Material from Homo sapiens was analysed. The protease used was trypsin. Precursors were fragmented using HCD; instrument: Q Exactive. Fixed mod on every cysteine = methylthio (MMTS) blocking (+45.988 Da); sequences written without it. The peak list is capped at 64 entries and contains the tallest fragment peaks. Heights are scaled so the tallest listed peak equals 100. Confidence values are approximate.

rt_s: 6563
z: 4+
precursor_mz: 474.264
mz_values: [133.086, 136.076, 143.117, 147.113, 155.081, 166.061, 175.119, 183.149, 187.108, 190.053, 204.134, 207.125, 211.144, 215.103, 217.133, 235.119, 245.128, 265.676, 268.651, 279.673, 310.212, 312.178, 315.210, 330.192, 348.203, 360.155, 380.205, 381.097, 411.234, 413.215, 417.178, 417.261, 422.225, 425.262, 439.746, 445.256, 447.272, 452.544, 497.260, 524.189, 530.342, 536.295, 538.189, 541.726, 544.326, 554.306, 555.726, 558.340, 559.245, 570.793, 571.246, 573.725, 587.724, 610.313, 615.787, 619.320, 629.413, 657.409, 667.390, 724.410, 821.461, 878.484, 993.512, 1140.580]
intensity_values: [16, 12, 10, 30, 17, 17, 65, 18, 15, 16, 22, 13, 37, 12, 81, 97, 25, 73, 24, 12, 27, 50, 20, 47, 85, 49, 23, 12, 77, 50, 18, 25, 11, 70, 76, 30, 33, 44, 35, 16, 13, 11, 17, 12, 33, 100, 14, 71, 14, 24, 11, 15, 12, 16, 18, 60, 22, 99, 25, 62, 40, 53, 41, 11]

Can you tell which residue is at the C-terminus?
Arginine (R)

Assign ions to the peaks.
  175.119 y1
  312.178 y2
  425.262 y3
  554.306 y4
  667.390 y5
  724.410 y6
  821.461 y7
  411.234 y7++
  878.484 y8
  439.746 y8++
  993.512 y9
  497.260 y9++
  1140.580 y10
  570.793 y10++
  619.320 y11++
  413.215 y11+++
  211.144 b2
  348.203 b3
  445.256 b4
  558.340 b5
  279.673 b5++
  657.409 b6
  536.295 y4-H2O
  268.651 y4-H2O++
  610.313 y11-H2O++
  330.192 b3-H2O
  183.149 a2
  417.261 a4
  530.342 a5
  629.413 a6
  155.081 int. GP
  207.125 int. PH-CO
  217.133 int. PF-CO
  235.119 int. PH
  245.128 int. PF
  310.212 int. PLV
  360.155 int. PFD
  417.178 int. PFDG
  447.272 int. HPLV
  544.326 int. PHPLV

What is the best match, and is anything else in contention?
{"IPHPLVPFDGPGLELHR": "very high"}

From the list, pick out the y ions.
y1, y2, y3, y4, y5, y6, y7, y8, y9, y10 and y11.

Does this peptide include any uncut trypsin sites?
Missed cleavages: none.

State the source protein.
PHD finger protein 3 (PHF3, Q92576), residues 1322 to 1338.

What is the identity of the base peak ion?
The ion at m/z 554.306 is y4, corresponding to the last 4 residues (ELHR), charge 1+.